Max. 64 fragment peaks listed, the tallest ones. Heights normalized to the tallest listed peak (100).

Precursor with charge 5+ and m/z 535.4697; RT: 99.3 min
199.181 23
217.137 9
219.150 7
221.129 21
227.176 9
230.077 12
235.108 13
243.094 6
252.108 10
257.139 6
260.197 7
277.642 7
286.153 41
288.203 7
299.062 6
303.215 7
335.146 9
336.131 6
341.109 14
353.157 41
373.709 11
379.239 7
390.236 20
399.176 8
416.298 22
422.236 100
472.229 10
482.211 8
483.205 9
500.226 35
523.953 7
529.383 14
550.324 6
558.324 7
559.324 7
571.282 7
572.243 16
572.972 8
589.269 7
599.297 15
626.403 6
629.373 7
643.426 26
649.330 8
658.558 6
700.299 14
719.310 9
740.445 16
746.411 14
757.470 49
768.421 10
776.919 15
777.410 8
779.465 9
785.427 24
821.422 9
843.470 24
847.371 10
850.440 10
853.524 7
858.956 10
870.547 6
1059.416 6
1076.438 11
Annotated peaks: 303.215 y2; 416.298 y3; 529.383 y4; 643.426 y5; 757.470 y6; 379.239 y6++; 870.547 y7; 785.427 y13++; 523.953 y13+++; 858.956 y14++; 572.972 y14+++; 649.330 y17+++; 353.157 b3; 500.226 b4; 599.297 b5; 626.403 y5-NH3; 740.445 y6-NH3; 853.524 y7-NH3; 776.919 y13-NH3++; 850.440 y14-NH3++; 335.146 b3-H2O; 336.131 b3-NH3; 482.211 b4-H2O; 572.243 b11-H2O++; 472.229 a4; 199.181 int LL-CO; 227.176 int LL; 230.077 int GGD; 252.108 int NH; 286.153 int RE; 399.176 int NHF
Peptide candidates: {"TNHFVEGGDFGNREDQINNLLRK": "99%"}
Elemental formula: C114H177N37O38 | Error: +2.5 ppm | Bond coverage: 12 of 22 | Stretches of unproven order: T1-H3, G7-D9, G11-Q16, R22-K23

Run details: Organisms in this study: Caenorhabditis elegans and Homo sapiens. The protein sample was treated with trypsin for digestion. Tandem mass spectra were obtained on Q Exactive HF by means of HCD fragmentation.